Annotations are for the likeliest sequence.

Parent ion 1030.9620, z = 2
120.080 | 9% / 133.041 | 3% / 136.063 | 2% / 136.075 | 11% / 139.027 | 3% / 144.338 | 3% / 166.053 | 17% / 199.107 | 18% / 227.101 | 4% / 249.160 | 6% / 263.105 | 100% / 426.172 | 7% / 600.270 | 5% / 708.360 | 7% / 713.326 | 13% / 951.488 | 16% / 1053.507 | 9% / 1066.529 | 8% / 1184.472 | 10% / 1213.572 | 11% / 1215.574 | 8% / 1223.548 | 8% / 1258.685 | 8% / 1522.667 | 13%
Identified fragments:
166.053 → y1 +M(+15.99)
263.105 → y2 +P
426.172 → y3 +Y
1215.574 → b10
199.107 → y2-CH4SO
249.160 → a2
227.101 → internal PE
713.326 → internal PHSDYI
120.080 → F immonium
133.041 → C(cam) immonium
136.075 → Y immonium
Assignment: LYPELPHSDYIC(+57.02)FYPM(+15.99) - 0.80; else something else - 0.20

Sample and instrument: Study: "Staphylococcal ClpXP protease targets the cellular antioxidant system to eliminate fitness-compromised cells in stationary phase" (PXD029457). Sample from Staphylococcus aureus. The peptides come from proteins digested with trypsin. Instrument: Orbitrap Fusion Lumos.